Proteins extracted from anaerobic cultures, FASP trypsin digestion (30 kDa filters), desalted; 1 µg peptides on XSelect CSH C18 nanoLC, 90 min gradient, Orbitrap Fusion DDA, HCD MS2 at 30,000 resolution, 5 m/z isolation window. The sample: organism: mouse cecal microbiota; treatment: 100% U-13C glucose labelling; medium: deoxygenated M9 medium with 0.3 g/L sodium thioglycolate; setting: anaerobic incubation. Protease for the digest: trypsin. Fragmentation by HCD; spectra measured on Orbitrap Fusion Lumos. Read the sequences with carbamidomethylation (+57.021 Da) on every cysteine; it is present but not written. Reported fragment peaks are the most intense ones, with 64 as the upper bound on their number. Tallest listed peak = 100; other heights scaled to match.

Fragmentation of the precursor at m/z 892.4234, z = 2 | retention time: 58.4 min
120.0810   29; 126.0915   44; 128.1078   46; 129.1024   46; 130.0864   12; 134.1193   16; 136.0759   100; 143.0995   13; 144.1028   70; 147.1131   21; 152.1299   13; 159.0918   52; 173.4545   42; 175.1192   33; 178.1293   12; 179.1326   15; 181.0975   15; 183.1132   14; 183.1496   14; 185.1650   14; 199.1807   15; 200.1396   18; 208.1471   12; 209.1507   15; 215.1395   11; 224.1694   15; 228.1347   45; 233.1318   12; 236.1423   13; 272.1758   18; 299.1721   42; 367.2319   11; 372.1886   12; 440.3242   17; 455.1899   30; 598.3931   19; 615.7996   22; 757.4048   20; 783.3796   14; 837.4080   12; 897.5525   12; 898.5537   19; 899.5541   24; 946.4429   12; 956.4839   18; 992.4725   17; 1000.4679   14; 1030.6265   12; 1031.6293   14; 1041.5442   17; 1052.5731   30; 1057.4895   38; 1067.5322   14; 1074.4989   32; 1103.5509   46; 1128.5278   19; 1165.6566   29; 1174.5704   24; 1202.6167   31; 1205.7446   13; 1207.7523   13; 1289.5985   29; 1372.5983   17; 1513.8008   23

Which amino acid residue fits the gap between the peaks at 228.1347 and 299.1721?
That is a gap of 71.0374, so it matches alanine (A) (residue mass 71.0371).

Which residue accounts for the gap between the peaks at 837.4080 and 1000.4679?
The separation is 163.0599, consistent with tyrosine (Y) at residue mass 163.0633.

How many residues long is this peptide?
Number of residues: 15.

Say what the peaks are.
136.0759 imm Y, 228.1347 b2, 299.1721 b3, 1057.4895 y8, 175.1192 y1, 120.0810 imm F, 1128.5278 y9, 200.1396 a2, 1372.5983 y11, 1000.4679 y7, 837.4080 y6

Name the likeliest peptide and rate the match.
LNALDEAGYQFQQMR
Match confidence: secure, 99%
Also possible: none found

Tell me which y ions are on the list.
y1, y6, y7, y8, y9 and y11.